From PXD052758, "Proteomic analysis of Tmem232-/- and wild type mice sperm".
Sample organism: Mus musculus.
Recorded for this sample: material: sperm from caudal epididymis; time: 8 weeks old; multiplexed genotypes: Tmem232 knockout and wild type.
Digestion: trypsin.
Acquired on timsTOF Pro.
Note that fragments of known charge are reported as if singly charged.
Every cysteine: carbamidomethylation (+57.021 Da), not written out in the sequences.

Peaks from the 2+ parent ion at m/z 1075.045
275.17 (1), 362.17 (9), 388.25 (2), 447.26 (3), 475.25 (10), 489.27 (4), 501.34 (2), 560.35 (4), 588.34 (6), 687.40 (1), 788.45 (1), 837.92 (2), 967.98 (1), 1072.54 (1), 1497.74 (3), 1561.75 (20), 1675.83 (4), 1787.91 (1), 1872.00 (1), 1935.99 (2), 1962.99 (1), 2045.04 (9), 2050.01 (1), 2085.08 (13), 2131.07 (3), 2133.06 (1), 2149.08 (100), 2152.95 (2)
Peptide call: VDFILPMNFHM[Oxidation]TGELLQK
Conf.: 90%
Competing matches: VDFILPMNFH[Oxidation]MTGELLQK (prob. 5%)
Localization is not certain.
Mods: oxidation on M11; Chemical formula: C98H153N23O27S2; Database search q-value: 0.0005; Protein's organism: Mus musculus; Precursor neutral mass: 2148.075 Da; Specificity: one end was not made by the enzyme; Residues whose order the peaks leave open: P6-F9, H10-M11, G13-E14, Q17-K18
Peak identities (top candidate): 275.17 y2 | 362.17 b3 | 388.25 y3 | 447.26 a4 | 475.25 b4 | 489.27 int. DFIL | 501.34 y4 | 560.35 a5 | 588.34 b5 | 687.40 y6 | 788.45 y7 | 837.92 y14++ | 967.98 y16++ | 1072.54 y9 | 1497.74 y13-CH4SO | 1561.75 y13 | 1787.91 y15 | 2050.01 y17 | 2149.08 precursor